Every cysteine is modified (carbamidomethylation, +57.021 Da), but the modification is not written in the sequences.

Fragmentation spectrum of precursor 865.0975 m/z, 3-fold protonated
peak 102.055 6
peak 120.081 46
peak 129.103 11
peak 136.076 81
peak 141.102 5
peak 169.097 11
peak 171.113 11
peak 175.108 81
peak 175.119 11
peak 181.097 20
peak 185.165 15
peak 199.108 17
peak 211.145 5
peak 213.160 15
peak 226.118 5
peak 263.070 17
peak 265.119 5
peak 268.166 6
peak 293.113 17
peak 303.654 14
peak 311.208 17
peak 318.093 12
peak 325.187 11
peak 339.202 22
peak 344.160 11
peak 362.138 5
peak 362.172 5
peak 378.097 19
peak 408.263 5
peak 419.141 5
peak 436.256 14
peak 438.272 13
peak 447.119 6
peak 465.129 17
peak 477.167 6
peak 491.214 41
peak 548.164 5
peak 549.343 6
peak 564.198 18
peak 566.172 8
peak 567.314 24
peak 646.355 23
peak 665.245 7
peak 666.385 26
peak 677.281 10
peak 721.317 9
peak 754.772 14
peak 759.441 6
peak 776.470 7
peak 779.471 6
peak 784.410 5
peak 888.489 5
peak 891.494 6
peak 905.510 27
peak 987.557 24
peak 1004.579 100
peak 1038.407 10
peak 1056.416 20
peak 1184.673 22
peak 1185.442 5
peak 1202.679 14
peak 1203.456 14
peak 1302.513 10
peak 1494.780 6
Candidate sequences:
- LGPAPLNLEVPTYEFTSDDM[Oxidation]VIVG	90%
Mods: oxidation on M20
Theoretical neutral mass: 2592.2669 Da
Error: +1.4 ppm
Matched intensity: 82%
Bond coverage: 11 of 23
From protein: Cytochrome b-c1 complex subunit Rieske, mitochondrial (UQCRFS1, P47985)
Location: 251-274
Measured neutral mass: 2592.271 Da
Residues whose order the peaks leave open: L1-G2, N7-L8, P11-T12, Y13-E14, F15-I22, V23-G24
Interpreted peaks:
102.055	immonium E
120.081	immonium F
136.076	immonium Y
141.102	int. PA-CO
169.097	int. PA
171.113	b_2
175.108	y_2
181.097	int. PT-H2O
185.165	int. VI-CO
199.108	int. PT
211.145	int. PL
213.160	int. VI
226.118	int. GPA
263.070	int. DM[Oxidation]
265.119	int. TY
268.166	b_3
293.113	int. YE
311.208	a_4
318.093	int. SDD
325.187	int. PLN
339.202	b_4
344.160	int. PTY-H2O
362.138	int. DM[Oxidation]V
362.172	int. PTY
378.097	int. DDM[Oxidation]
408.263	a_5
419.141	int. TSDD
436.256	b_5
438.272	int. PLNL
465.129	int. SDDM[Oxidation]
477.167	int. DDM[Oxidation]V
491.214	int. PTYE
549.343	b_6
567.314	int. PLNLE
646.355	b_7-NH3
666.385	int. PLNLEV
759.441	b_8-NH3
776.470	b_8
888.489	b_9-NH3
905.510	b_9
987.557	b_10-NH3
1004.579	b_10
1184.673	b_12-H2O
1202.679	b_12
1494.780	b_14

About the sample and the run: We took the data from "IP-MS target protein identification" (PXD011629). Conditions of this sample: material: SDS-PAGE gel band of immunoprecipitate; treatment: immunoprecipitation with monoclonal antibody; extract: antibody pull-down, in-gel digest. The enzyme used for digestion was trypsin. Method used for fragmentation: HCD.